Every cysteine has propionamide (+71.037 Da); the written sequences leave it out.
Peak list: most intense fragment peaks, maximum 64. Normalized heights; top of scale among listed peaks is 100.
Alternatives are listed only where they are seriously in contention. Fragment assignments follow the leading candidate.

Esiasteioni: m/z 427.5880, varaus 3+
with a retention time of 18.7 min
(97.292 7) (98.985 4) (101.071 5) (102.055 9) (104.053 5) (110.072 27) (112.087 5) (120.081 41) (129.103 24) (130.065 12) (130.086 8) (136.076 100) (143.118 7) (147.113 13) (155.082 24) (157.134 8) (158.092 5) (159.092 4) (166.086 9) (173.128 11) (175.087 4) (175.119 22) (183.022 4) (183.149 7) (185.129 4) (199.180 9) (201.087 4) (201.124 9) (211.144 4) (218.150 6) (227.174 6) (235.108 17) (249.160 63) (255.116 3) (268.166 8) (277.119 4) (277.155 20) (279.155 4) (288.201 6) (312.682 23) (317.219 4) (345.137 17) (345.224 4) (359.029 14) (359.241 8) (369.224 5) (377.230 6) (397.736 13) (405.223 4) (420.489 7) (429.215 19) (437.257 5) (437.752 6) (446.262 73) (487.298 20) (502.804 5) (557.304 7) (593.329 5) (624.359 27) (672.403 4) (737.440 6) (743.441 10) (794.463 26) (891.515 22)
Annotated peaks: 101.07 (imm(Q)), 110.07 (imm(H)), 112.09 (imm(R-NH3)), 136.08 (imm(Y)), 155.08 (internal PG), 157.13 (internal AL-CO), 158.09 (y(1)-NH3), 175.12 (y(1)), 183.15 (internal LP-CO), 185.13 (internal AL), 211.14 (internal LP), 249.16 (a(2)), 268.17 (internal LPG), 277.16 (b(2)), 288.20 (y(2)), 312.68 (y(5)++), 359.24 (y(3)), 369.22 (y(6)++), 397.74 (b(7)++), 405.22 (internal PGLH), 437.75 (y(8)-NH3++), 446.26 (y(8)++), 502.80 (y(9)++), 624.36 (y(5)), 737.44 (y(6)), 794.46 (b(7)), 891.52 (y(8))
ID: LYLPGLHQALR
Posterior probability: 99%
Modifications: none
Formula: C60H97N17O14
Monoisotopic mass: 1279.7401 Da
Precursor error: +1.6 ppm
Intensity explained: 60%
Cleavages seen: 8 of 10
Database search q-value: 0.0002
Species: Homo sapiens
Measured neutral mass: 1279.742 Da

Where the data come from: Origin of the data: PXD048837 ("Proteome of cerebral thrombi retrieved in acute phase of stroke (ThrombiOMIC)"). organism=Homo sapiens. Proteomic profiling of cerebral thrombi retrieved by mechanical thrombectomy from acute ischemic stroke patients with large vessel occlusion, aimed at finding biomarkers of clinical outcome and understanding stroke physiopathology. Thrombus lysates were separated into gel portions (130-40 kDa and 40-15 kDa) and analysed by label-free LC-MS/MS; these runs are the 130-40 kDa portion of six thrombi. Experimental condition: material: cerebral thrombus; clinical group: acute ischemic stroke with large vessel occlusion; treatment: mechanical thrombectomy; extract: gel portion 130-40 kDa, in-gel tryptic digest. Digestion enzyme: trypsin. Spectra from Q Exactive, fragmentation method HCD.